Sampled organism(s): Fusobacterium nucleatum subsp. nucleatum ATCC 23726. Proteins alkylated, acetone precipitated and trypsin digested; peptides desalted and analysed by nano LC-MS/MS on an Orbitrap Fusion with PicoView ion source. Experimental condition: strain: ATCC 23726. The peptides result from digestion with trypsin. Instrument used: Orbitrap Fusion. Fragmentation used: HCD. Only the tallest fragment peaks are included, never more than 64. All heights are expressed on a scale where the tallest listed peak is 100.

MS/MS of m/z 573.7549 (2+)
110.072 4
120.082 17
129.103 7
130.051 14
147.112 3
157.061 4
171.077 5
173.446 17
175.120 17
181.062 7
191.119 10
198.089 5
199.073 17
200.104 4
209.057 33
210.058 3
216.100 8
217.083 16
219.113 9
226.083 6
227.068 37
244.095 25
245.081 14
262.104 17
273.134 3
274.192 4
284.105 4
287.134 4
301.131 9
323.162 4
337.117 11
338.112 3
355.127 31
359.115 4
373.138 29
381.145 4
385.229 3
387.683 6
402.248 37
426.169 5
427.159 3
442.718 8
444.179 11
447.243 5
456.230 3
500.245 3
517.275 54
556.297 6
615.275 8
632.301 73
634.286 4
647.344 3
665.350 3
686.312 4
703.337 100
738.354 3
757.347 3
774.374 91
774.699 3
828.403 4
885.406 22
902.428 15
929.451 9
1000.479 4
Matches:
1) (ac)-DSQAADDQVR [probable, 90%]
Modified residues: acetylation on the N-terminus; Chemical formula: C44H71N15O21; Calculated monoisotopic mass: 1145.4949 Da; Precursor mass error: +0.3 ppm; Backbone bonds with an ion: 8 of 9; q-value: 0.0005; Protein's organism: Fusobacterium nucleatum; Precursor neutral mass: 1145.495 Da; Order taken from the database: D1-S2
Annotated peaks:
a1	130.051
y1	175.120
int SQ-H2O	198.089
int QA	200.104
int SQ	216.100
a2	217.083
b2-H2O	227.068
int DQ	244.095
b2	245.081
y2	274.192
int SQA	287.134
b3-H2O	355.127
b3	373.138
y7^2	387.683
y3	402.248
b4-H2O	426.169
y8-H2O^2	442.718
b4	444.179
y4-NH3	500.245
y4	517.275
y5-NH3	615.275
y5	632.301
y6-NH3	686.312
y6	703.337
y7-NH3	757.347
y7	774.374
y8-NH3	885.406
y8	902.428